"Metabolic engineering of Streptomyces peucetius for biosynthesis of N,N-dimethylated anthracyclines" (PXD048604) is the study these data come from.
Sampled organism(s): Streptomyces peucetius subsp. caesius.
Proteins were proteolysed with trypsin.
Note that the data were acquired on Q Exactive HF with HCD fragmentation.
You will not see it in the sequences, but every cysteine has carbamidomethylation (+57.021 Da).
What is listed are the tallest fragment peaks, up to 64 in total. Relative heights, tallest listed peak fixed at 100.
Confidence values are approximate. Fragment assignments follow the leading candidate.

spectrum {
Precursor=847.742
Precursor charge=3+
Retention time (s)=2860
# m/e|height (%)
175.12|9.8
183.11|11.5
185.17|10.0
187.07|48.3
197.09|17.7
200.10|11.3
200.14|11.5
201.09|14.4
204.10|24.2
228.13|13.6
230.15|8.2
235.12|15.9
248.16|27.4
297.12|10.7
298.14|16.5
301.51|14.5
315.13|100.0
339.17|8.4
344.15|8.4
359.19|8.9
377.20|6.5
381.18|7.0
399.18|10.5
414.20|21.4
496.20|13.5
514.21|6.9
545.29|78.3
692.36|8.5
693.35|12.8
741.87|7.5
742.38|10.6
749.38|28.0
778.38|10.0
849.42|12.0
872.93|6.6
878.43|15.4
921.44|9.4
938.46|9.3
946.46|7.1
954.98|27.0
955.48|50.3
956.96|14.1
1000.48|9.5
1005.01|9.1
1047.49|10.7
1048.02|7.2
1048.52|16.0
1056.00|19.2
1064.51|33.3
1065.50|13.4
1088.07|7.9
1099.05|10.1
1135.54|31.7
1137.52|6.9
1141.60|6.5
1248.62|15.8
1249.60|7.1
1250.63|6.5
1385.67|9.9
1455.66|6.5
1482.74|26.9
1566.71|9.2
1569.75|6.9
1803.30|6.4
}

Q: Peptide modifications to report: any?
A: The answer is no.

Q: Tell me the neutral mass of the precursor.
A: Take the m/z, subtract 1.00728, multiply what remains by 3, and you get 2540.204 Da.

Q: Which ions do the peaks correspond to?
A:
  248.16 y2
  377.20 y3
  545.29 y5
  692.36 y6
  749.38 y7
  878.43 y8
  1064.51 y9
  1135.54 y10
  1248.62 y11
  1385.67 y12
  693.35 y12++
  1482.74 y13
  741.87 y13++
  1569.75 y14
  921.44 y17++
  956.96 y18++
  1000.48 y19++
  187.07 b2
  315.13 b3
  414.20 b4
  1047.49 b20++
  230.15 y2-H2O
  359.19 y3-H2O
  1056.00 y20-NH3++
  297.12 b3-H2O
  200.10 internal AQ
  200.14 internal QV-CO
  201.09 internal AE
  228.13 internal QV
  235.12 internal PH
  298.14 internal PAE

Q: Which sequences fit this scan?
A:
- DAQVQSAGNTSPHLAWEGFPAETK, very strong

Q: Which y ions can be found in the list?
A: y2, y3, y5, y6, y7, y8, y9, y10, y11, y12, y13, y14, y17, y18 and y19.

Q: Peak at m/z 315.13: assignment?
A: Assignment for m/z 315.13: b3, i.e. the first 3 residues (DAQ), charge 1+.

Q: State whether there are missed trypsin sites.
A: Count: 0.

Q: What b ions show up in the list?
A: b2, b3, b4 and b20.